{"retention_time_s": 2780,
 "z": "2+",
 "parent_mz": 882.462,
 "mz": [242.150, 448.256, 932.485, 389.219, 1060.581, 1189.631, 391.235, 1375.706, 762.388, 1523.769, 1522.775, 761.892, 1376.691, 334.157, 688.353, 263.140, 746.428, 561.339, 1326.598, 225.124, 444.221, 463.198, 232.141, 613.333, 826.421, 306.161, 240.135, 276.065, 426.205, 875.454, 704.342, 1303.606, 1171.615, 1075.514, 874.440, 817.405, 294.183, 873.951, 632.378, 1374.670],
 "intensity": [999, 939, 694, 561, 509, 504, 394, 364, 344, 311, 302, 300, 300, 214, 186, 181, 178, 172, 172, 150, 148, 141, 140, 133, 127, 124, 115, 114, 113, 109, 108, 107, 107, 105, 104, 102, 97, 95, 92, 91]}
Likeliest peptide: LQFWEKGENAIGPFK, 99%
Mods: none | Share of listed intensity explained: 81% | Bond coverage: 12 of 14 | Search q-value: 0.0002 | Order not shown by the fragments: L1-Q2, F14-K15
Marked peaks:
294.183,y2
391.235,y3
448.256,y4
561.339,y5
632.378,y6
746.428,y7
875.454,y8
932.485,y9
1060.581,y10
1189.631,y11
1375.706,y12
688.353,y12^2
1522.775,y13
761.892,y13^2
242.150,b2
389.219,b3
704.342,b5
1171.615,y11-H2O
817.405,y14-NH3^2
225.124,b2-NH3
873.951,prec-NH3^2
306.161,int FW-CO
334.157,int FW
463.198,int FWE
762.388,y13^2 iso1
1523.769,y13 iso1

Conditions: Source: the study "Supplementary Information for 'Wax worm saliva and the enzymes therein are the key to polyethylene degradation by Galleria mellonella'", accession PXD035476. The sample analysed here came from Galleria mellonella. The sample: material: saliva; time: larva; medium: beeswax. Proteins were cut into peptides with trypsin. Instrument for these spectra: Q Exactive HF.